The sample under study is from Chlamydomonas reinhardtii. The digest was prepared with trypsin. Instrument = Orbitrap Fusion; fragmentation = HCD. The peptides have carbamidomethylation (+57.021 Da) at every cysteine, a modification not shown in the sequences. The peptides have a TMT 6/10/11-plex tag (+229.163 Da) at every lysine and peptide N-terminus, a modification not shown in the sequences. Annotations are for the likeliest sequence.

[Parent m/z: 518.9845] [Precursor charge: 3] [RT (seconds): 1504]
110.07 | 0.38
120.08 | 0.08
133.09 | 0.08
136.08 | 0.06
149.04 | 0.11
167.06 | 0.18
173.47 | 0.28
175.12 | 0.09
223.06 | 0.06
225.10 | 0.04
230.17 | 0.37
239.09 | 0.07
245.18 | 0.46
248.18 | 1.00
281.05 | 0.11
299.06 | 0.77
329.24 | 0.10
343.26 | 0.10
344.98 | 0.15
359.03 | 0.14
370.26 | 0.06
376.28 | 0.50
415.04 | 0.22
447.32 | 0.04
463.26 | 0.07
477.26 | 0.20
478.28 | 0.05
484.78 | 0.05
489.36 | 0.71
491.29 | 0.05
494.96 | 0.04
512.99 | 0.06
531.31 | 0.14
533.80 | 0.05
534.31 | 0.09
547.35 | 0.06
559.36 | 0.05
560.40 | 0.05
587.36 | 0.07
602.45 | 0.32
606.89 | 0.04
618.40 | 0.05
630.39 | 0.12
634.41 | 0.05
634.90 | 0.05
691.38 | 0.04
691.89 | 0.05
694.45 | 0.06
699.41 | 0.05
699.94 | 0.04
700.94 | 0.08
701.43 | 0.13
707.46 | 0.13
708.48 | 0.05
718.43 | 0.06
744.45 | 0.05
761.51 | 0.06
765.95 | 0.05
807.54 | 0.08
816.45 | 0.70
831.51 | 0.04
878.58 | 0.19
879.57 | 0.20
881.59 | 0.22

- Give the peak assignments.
  376.28 y1; 489.36 y2; 245.18 y2(2+); 602.45 y3; 370.26 y4(2+); 531.31 b3; 630.39 b4; 701.43 b5; 816.45 b6; 477.26 b7(2+); 533.80 b8(2+); 512.99 p-H2O(3+); 110.07 imm(H); 120.08 imm(F); 230.17 cleaved tag

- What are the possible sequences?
  1. GPFVADHLLK: confident, 98%

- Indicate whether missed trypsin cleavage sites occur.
  Zero.

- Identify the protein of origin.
  Small ribosomal subunit protein uS19c (rps19, P59776), residues 8 to 17.

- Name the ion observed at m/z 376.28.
  m/z 376.28 represents y1, namely the last residue (K), charge 1+.

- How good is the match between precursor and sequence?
  Calculated m/z 518.9851 implies an error of -1.2 ppm.